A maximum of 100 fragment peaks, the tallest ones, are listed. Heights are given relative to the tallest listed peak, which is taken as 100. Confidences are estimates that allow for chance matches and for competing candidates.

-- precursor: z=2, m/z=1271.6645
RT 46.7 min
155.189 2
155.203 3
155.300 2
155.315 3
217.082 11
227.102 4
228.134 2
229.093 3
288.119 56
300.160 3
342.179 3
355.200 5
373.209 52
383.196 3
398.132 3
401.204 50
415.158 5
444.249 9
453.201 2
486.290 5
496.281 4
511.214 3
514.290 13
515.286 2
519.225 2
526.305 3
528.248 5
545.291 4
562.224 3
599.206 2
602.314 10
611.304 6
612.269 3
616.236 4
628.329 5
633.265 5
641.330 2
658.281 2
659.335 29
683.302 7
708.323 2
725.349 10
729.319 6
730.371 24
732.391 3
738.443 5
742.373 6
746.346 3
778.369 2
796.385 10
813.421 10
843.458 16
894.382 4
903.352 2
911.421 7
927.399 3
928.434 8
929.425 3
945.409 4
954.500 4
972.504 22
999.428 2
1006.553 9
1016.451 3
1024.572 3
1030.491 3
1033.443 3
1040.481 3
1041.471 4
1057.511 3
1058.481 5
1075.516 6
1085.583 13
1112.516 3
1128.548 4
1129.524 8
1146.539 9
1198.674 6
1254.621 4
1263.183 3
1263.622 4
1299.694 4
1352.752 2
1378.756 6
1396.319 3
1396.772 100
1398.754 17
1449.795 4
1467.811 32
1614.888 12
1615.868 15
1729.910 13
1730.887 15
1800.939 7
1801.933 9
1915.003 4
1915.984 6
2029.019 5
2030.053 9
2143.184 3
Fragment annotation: 373.209 [y3+], 444.249 [y4+], 545.291 [y5+], 602.314 [y6+], 659.335 [y7+], 730.371 [y8+], 843.458 [y9+], 972.504 [y10+], 1085.583 [y11+], 1198.674 [y12+], 1299.694 [y13+], 1396.772 [y14+], 1467.811 [y15+], 1614.888 [y16+], 1729.910 [y17+], 1800.939 [y18+], 1915.003 [y19+], 2029.019 [y20+], 217.082 [b2+], 288.119 [b3+], 401.204 [b4+], 514.290 [b5+], 628.329 [b6+], 742.373 [b7+], 813.421 [b8+], 928.434 [b9+], 1075.516 [b10+], 1146.539 [b11+], 355.200 [y3-H2O+], 641.330 [y7-H2O+], 954.500 [y10-H2O+], 1378.756 [y14-H2O+], 1449.795 [y15-H2O+], 383.196 [b4-H2O+], 496.281 [b5-H2O+], 611.304 [b6-NH3+], 725.349 [b7-NH3+], 796.385 [b8-NH3+], 911.421 [b9-NH3+], 1057.511 [b10-H2O+], 1058.481 [b10-NH3+], 1128.548 [b11-H2O+], 1129.524 [b11-NH3+], 486.290 [a5+], 227.102 [int. PE], 228.134 [int. IN], 229.093 [int. NN], 342.179 [int. INN], 415.158 [int. NNAD], 1801.933 [y18+ M+1]
Candidates: {"TDAIINNADFAPTLIELAGGTAPEK": "99%"}
Precursor mass error: +7.2 ppm
Share of listed intensity explained: 75%
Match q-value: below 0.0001
Source protein: Sulfatase (Celly_0444, F0R9F7)
Stretches of unproven order: T1-D2, P23-K25

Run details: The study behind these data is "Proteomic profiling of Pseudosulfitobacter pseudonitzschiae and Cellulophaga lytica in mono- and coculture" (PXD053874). The study covers Cellulophaga lytica and Pseudosulfitobacter pseudonitzschiae. Sample conditions: material: cells from agar colonies; medium: RMAR agar (1.2% agar). Digest: trypsin. The mass spectrometer used was Orbitrap Exploris 480, with HCD as the fragmentation method.